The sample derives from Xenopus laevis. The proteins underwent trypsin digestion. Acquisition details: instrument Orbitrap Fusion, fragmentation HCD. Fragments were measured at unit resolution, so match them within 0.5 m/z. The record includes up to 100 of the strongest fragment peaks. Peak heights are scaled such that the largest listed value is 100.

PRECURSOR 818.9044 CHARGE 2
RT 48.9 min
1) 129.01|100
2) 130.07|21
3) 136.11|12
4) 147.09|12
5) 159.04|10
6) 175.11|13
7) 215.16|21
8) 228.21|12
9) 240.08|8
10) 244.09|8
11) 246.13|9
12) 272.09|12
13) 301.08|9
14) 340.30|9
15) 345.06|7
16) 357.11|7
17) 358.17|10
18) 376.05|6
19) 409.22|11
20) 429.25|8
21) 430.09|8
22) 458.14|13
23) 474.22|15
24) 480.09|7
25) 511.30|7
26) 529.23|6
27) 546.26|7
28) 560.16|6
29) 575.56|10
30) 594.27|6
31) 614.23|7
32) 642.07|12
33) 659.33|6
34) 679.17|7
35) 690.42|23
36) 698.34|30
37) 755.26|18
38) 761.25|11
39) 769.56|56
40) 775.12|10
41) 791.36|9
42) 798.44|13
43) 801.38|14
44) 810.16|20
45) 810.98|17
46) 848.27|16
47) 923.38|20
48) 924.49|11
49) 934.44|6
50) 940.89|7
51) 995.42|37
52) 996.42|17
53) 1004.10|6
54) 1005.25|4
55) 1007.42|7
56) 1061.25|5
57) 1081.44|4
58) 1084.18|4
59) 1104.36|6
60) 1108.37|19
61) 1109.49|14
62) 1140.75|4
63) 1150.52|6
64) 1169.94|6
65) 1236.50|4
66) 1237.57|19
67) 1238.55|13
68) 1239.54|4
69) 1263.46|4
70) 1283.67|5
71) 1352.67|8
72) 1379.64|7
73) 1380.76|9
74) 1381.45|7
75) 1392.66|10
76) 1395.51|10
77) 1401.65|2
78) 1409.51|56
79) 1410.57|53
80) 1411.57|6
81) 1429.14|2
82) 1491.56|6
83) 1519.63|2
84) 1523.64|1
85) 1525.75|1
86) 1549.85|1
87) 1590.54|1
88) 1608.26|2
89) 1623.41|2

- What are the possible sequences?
  VKGDEIFNMEEGIR (0.99)

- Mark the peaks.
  {"y13++": 769.56, "y12": 1409.51, "y12 iso1": 1410.57, "y8": 995.42, "precursor-H2O++": 810.16, "y10": 1237.57, "y9": 1108.37, "y8 iso1": 996.42, "y7": 848.27, "y4": 474.22, "y9 iso1": 1109.49, "y1": 175.11, "y10 iso1": 1238.55, "b2": 228.21, "y12-NH3": 1392.66, "y11": 1352.67, "a6": 614.23, "y3": 345.06, "b5-H2O": 511.30, "b5": 529.23, "y13-H2O": 1519.63}

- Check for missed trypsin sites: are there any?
  Yes; the enzyme missed 1, after K2.

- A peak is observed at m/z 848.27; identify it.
  It is y7 at m/z 848.27: the last 7 residues (NMEEGIR), charge 1+.

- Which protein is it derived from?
  Importin 9 L homeolog isoform X1 (ipo9.L, A0A8J0UEZ2), residues 877 to 890; it is shared, with other genes numbering 2.